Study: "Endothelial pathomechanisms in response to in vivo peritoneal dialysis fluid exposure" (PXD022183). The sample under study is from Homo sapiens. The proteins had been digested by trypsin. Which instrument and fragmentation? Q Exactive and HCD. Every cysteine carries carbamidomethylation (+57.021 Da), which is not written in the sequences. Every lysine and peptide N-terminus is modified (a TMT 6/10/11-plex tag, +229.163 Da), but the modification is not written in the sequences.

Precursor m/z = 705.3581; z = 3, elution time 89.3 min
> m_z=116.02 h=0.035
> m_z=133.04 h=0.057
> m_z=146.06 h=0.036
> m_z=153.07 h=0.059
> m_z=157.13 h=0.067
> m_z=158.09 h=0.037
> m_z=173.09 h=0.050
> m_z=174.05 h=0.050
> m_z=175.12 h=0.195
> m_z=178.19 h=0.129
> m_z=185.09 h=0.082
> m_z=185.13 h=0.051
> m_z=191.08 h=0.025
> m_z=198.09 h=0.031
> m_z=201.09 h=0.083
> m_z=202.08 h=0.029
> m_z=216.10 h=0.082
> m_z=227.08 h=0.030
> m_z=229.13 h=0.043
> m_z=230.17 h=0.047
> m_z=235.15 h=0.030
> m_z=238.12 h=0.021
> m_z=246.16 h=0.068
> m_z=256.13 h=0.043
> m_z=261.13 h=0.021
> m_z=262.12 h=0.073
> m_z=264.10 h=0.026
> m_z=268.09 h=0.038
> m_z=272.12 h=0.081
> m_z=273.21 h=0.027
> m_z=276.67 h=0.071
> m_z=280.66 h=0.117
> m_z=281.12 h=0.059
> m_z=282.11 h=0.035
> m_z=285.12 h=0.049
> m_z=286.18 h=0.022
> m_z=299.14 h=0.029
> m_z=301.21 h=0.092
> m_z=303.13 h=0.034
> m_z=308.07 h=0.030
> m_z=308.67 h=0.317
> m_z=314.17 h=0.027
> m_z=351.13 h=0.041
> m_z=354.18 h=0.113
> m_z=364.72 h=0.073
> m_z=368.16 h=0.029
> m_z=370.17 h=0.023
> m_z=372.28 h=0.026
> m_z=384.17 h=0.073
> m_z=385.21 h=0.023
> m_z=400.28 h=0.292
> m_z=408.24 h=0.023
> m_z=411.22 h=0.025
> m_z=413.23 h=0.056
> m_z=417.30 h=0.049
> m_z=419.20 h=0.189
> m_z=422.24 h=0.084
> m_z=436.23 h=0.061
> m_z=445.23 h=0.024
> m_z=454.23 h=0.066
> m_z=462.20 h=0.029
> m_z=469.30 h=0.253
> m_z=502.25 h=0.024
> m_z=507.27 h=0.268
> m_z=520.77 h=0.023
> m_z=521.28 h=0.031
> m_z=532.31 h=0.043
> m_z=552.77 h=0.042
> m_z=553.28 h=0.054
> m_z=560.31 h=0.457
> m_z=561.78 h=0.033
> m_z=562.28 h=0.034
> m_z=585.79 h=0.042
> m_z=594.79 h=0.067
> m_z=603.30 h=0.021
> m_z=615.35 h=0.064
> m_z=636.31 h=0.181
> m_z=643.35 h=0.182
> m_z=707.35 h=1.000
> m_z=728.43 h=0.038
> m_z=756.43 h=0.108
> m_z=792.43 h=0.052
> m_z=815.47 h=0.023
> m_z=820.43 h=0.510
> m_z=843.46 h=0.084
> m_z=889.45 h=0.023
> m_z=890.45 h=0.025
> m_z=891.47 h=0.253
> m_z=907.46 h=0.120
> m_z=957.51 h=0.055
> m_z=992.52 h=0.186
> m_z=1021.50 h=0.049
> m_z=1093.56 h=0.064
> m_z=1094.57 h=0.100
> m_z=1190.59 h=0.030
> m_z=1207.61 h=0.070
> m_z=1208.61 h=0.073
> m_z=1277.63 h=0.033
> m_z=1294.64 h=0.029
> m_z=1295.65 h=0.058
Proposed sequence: AVCM[Oxidation]LSNTTAIAEAW[Trp->Kynurenin]AR (confidence 90%)
PTMs: oxidation on M4 and oxidation to kynurenine on W15 | Chemical formula: C86[13C]4H149N24[15N]O29S2 | Share of listed intensity explained: 68% | Bonds covered: 16 of 16 | Neutral mass: 2113.052 Da | Order not shown by the fragments: none
Ion assignments:
y1 +R	175.12
y2 +A	246.16
y3 +W[Trp->Kynurenin]	436.23
y4 +A	507.27
y5 +E	636.31
y6^2 +A	354.18
y8 +AI	891.47
y9 +T	992.52
y10 +T	1093.56
y11 +N	1207.61
b1 +A	301.21
b2 +V	400.28
b3 +C	560.31
b4 +M[Oxidation]	707.35
b5 +L	820.43
b6 +S	907.46
b7 +N	1021.50
b10 +TTA	1294.64
y1-NH3	158.09
y2-NH3	229.13
y3-NH3	419.20
y11-NH3	1190.59
b4-CH4SO	643.35
b5-CH4SO	756.43
b6-CH4SO	843.46
b6-H2O	889.45
b7-CH4SO	957.51
a1	273.21
a2	372.28
a3	532.31
a5	792.43
AI-CO internal	157.13
TA internal	173.09
AI internal	185.13
NT-H2O internal	198.09
AE internal	201.09
SN internal	202.08
NT internal	216.10
M[Oxidation]L internal	261.13
AW[Trp->Kynurenin] internal	262.12
AEA internal	272.12
SNT-H2O internal	285.12
TAI internal	286.18
SNT internal	303.13
CM[Oxidation] internal	308.07
IAE internal	314.17
AIAE internal	385.21
M[Oxidation]LSN internal	462.20
imm(C(cam))	133.04
tag ion	230.17
b6-H2O M+1	890.45
y11 M+1	1208.61